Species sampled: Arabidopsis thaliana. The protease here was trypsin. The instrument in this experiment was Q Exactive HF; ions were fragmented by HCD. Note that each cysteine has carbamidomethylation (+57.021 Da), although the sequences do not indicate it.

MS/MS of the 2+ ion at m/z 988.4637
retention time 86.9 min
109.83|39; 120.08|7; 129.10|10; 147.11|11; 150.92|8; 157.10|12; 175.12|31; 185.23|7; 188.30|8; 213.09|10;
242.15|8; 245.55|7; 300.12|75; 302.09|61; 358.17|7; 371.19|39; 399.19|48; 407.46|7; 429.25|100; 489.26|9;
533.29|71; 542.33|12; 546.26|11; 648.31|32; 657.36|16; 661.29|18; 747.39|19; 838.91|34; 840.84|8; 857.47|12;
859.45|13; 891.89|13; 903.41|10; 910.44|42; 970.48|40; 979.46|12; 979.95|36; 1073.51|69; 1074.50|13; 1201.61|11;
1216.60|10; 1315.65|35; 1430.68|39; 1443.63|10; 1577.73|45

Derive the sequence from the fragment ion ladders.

The precursor, m/z 988.4637 with charge state 2+, has neutral mass 1974.913 Da.

y ions, from the C-terminus, starting at water plus a proton (19.018):
y1 175.12: +156.10 = R
y 533.29: +358.17 = a gap, not read here
y 648.31: +115.02 = D
y 747.39: +99.08 = V
y 910.44: +163.05 = Y
y 1073.51: +163.07 = Y
y 1201.61: +128.10 = K
y 1315.65: +114.04 = N
y 1430.68: +115.03 = D
y 1577.73: +147.05 = F
From the end of the y ladder to the whole peptide (MH+): 398.19 = a gap, not read here

From a start of one proton (1.007), the b ions read from the N-terminal end:
b 300.12: +299.11 = a gap, not read here
b 399.19: +99.07 = V
b 546.26: +147.07 = F
b 661.29: +115.03 = D
b 903.41: +242.12 = a gap consistent with E + L/I, or K + N, or N + Q
b 1443.63: +540.22 = a gap, not read here

Putting the steps together: <gap 299.11>VFDNKYYVD<gap 358.17>R. This is not a full sequence.

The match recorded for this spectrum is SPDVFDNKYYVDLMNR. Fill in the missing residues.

299.11: SPD, 299.112 by calculation
358.17: LMN, 358.167 by calculation
Whole peptide: calculated 1974.915 Da, measured 1974.913.

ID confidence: 0.99
Peak annotations: y1 (175.12), y4 (533.29), y5 (648.31), y6 (747.39), y7 (910.44), y8 (1073.51), y9 (1201.61), y10 (1315.65), y11 (1430.68), y12 (1577.73), y13^2 (838.91), b3 (300.12), b4 (399.19), b5 (546.26), b6 (661.29), b8 (903.41), b12 (1443.63), a2 (157.10), a4 (371.19), p-H2O^2 (979.46), p-NH3^2 (979.95), int. PD (213.09), immonium F (120.08)